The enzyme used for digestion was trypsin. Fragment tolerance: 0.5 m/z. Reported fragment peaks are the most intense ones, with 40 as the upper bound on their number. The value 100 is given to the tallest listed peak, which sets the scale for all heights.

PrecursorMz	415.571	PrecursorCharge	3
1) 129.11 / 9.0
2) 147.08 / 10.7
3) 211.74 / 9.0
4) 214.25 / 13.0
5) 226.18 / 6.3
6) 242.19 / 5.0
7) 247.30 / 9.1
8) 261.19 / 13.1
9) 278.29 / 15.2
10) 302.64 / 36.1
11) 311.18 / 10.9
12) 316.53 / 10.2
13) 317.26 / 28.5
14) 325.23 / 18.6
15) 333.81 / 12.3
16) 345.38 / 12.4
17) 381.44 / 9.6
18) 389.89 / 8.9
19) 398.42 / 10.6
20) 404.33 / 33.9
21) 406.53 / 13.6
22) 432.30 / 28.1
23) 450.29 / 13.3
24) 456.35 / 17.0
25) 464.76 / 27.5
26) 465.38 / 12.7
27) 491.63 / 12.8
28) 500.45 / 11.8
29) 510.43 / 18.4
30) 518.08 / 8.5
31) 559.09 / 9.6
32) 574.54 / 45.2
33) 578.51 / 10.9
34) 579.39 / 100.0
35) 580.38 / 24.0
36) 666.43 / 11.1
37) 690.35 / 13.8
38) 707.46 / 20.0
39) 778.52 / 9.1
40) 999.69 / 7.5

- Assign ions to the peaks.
  129.11 = y1-H2O; 147.08 = y1; 226.18 = b2; 317.26 = y3; 333.81 = b6++; 345.38 = y6-H2O++; 389.89 = y7++; 398.42 = b7-H2O++; 432.30 = y4; 450.29 = b4-NH3; 464.76 = b8++; 500.45 = b9++; 510.43 = y9++; 574.54 = y10++; 579.39 = y5; 580.38 = y5 iso1; 666.43 = b6; 690.35 = y6-NH3; 707.46 = y6; 778.52 = y7; 999.69 = b9

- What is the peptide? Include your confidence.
  PKLQAQFDAVK
Confidence: 99%

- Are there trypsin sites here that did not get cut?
  Yes: after K2 (1 in all).

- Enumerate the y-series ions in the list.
  y1, y3, y4, y5, y6, y7, y9 and y10.

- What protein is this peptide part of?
  Pyruvate dehydrogenase E1 component subunit alpha (pdhA, P60089), residues 3 to 13.